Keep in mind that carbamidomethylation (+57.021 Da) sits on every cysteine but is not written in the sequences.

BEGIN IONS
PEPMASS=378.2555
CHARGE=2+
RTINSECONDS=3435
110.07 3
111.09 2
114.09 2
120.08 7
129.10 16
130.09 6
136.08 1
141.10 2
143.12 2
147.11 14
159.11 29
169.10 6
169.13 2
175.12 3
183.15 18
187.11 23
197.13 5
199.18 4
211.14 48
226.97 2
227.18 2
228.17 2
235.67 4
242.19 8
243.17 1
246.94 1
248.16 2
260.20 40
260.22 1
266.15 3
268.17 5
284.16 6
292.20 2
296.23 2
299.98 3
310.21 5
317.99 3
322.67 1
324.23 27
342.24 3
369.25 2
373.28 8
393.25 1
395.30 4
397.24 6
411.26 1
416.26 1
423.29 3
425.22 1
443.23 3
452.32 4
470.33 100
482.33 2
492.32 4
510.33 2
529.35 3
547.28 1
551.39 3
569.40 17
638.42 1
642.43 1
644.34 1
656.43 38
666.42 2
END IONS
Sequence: VSVPLLK [very strong]
Theoretical neutral mass: 754.4953 Da | Precursor error: +1.5 ppm | Backbone bonds with an ion: 6 of 6 | From protein: Tubulin-specific chaperone D (TBCD, Q9BTW9) | Observed mass: 754.496 Da
What each peak is: 470.33 is y4+, 211.14 is int PL, 260.20 is y2+, 656.43 is y6+, 159.11 is a2+, 324.23 is int PLL, 187.11 is b2+, 183.15 is int PL-CO, 569.40 is y5+, 129.10 is y1-H2O+, 147.11 is y1+, 242.19 is y2-H2O+, 373.28 is y3+, 130.09 is y1-NH3+, 397.24 is int SVPL, 169.10 is b2-H2O+, 284.16 is int SVP, 268.17 is b3-H2O+, 310.21 is int VPL, 197.13 is int VP, 199.18 is int LL-CO, 452.32 is y4-H2O+, 235.67 is y4++, 423.29 is int VPLL, 266.15 is int SVP-H2O, 169.13 is int VP-CO, 369.25 is precursor-H2O++, 227.18 is int LL, 243.17 is y2-NH3+, 638.42 is y6-H2O+

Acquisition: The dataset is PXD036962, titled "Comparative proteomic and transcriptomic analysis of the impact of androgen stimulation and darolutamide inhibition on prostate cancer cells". Organism: Homo sapiens. Sample details: strain: VCaP; material: prostate cancer cell line. The peptides result from digestion with trypsin. Run on Q Exactive Plus, fragmented with HCD.